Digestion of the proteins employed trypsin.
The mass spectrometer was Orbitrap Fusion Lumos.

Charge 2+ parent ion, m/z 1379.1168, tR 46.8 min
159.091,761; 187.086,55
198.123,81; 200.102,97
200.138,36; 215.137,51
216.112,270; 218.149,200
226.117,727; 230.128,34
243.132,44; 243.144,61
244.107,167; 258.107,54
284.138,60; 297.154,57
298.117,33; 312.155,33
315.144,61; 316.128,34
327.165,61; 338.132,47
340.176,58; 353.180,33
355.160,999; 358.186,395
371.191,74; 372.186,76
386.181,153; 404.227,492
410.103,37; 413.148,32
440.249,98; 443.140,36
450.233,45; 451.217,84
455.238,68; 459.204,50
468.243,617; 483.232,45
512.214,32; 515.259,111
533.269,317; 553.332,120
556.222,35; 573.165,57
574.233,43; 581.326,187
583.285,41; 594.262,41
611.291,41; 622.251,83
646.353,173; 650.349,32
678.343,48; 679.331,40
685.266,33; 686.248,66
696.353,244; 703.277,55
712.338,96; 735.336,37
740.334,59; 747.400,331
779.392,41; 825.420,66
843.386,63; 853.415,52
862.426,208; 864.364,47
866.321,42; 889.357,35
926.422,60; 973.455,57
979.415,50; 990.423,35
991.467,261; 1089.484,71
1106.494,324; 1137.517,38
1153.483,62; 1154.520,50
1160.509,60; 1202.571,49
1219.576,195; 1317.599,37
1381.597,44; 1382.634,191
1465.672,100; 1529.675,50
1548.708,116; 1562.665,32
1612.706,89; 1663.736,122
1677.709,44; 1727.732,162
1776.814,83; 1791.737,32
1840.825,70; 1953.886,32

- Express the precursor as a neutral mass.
  2756.219 Da, calculated as (m/z − 1.00728) × 2.

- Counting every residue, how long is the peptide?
  23 residues in total.

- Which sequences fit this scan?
  AAGWPQELLDM(ox)M(ox)YLDEDTLEWAK
Certainty: confident

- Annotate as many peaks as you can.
  159.09 W immonium
200.10 b(3)
200.14 y(2)-H2O
218.15 y(2)
315.14 int AGW
353.18 int QEL-H2O
355.16 int PQE
358.19 a(4)
371.19 int QEL
386.18 b(4)
404.23 y(3)
410.10 int DM(ox)M(ox)
455.24 a(5)
459.20 int EDTL
468.24 int PQEL
483.23 b(5)
515.26 y(4)-H2O
533.27 y(4)
573.17 int DM(ox)M(ox)Y
581.33 int PQELL
594.26 b(6)-NH3
611.29 b(6)
646.35 y(5)
696.35 int PQELLD
712.34 a(7)
740.33 b(7)
747.40 y(6)
825.42 a(8)
853.42 b(8)
862.43 y(7)
973.46 y(8)-H2O
991.47 y(8)
1106.49 y(9)
1219.58 y(10)
1382.63 y(11)
1465.67 y(12)-CH4SO
1529.68 y(12)
1612.71 y(13)-CH4SO
1727.73 y(14)-CH4SO
1791.74 y(14)
1840.83 y(15)-CH4SO